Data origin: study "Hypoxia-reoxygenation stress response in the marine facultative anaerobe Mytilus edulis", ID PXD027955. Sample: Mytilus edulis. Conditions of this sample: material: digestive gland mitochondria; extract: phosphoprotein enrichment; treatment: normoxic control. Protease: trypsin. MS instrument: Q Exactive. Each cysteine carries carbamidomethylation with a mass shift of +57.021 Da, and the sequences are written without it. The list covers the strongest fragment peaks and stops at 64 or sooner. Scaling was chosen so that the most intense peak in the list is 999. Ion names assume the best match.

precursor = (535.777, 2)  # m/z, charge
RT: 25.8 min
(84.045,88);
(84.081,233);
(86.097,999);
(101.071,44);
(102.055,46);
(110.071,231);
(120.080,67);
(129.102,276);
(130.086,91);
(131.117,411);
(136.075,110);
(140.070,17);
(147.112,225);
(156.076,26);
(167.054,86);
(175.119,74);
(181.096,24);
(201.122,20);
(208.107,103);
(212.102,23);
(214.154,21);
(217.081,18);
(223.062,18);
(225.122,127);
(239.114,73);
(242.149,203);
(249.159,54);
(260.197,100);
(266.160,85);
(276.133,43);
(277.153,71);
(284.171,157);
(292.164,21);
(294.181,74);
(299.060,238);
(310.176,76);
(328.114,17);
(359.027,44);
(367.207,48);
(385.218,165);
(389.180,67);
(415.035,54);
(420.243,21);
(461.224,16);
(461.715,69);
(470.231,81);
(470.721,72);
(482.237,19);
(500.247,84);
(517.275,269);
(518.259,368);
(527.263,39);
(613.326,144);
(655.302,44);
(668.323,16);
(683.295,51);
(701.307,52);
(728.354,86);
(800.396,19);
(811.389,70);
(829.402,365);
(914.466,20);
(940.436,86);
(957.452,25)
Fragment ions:
147.112  y1
284.171  y2
385.218  y3
500.247  y4
613.326  y5
728.354  y6
829.402  y7
957.452  y8
242.149  b2
129.102  y1-H2O
130.086  y1-NH3
266.160  y2-H2O
367.207  y3-H2O
482.237  y4-H2O
811.389  y7-H2O
940.436  y8-NH3
470.231  y8-H2O(2+)
470.721  y8-NH3(2+)
225.122  b2-NH3
668.323  b6-H2O
214.154  a2
527.263  p-NH3(2+)
217.081  int(TD)
239.114  int(TH)
84.045  Q-NH3 immonium
84.081  K-NH3 immonium
86.097  L/I immonium
101.071  Q immonium
110.071  H immonium
Matches:
* LQTDLDTHK, probability 0.99
Calculated mass: 1069.5404 Da
Bonds covered: 8 of 8
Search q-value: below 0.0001
Protein: UspA domain-containing protein (MEDL_8116, A0A8S3QCV8)
Species: Mytilus edulis